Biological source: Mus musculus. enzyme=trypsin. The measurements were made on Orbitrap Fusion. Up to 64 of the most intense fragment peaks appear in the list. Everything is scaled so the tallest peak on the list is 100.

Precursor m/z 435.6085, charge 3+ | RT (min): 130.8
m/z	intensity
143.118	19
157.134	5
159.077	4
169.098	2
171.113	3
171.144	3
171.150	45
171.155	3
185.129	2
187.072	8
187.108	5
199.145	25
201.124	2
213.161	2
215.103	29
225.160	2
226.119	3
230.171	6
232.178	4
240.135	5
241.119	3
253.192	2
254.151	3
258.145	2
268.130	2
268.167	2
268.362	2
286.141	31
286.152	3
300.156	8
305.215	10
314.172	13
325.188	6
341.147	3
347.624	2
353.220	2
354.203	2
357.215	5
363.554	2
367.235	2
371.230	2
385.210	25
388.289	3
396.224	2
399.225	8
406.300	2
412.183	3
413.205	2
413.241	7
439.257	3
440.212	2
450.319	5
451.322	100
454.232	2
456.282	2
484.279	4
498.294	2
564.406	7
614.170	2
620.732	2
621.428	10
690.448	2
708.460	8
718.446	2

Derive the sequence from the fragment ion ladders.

Neutral mass 1303.804 Da (precursor m/z 435.6085, 3+).

y ions read from the C-terminal end; the starting point is water plus a proton (19.018):
y1 451.322: +432.304 = K(+304.21)
y2 564.406: +113.084 = L/I
y3 621.428: +57.022 = G
y4 708.460: +87.032 = S
Spacing between the final y ion and MH+: 596.35 = residues not identified by this step

From the N-terminus, the b series, with one proton (1.007) as its origin:
b2 199.145: +198.138 = a gap consistent with V + V
b4 413.241: +214.096 = tentatively D + V, order unknown
b5 484.279: +71.038 = A

The complement of y 708.460 lies 113.08 from b 484.279: L/I

Together the steps give <gap 198.138><gap 214.096>ALSGLK(+304.21), with each open stretch written as its mass. L stands for leucine or isoleucine, which have the same mass.

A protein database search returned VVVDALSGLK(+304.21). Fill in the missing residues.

- VV: calculated 198.137, observed 198.138
- VD: calculated 214.095, observed 214.096
Calculated mass 1303.804 Da; observed 1303.804 Da.

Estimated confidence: 99%
Identified fragments: 451.322 [y1], 564.406 [y2], 621.428 [y3], 708.460 [y4], 199.145 [b2], 413.241 [b4], 484.279 [b5], 690.448 [y4-H2O], 171.150 [a2], 456.282 [a5], 143.118 [int. GL-CO], 157.134 [int. AL-CO], 159.077 [int. DA-CO], 171.113 [int. GL], 185.129 [int. AL], 187.072 [int. DA], 187.108 [int. VD-CO], 201.124 [int. LS], 215.103 [int. VD], 240.135 [int. LSG-H2O], 258.145 [int. LSG], 286.141 [int. VDA], 300.156 [int. DAL], 314.172 [int. VVD], 371.230 [int. LSGL], 385.210 [int. VVDA], 399.225 [int. VDAL], 305.215 [whole tag]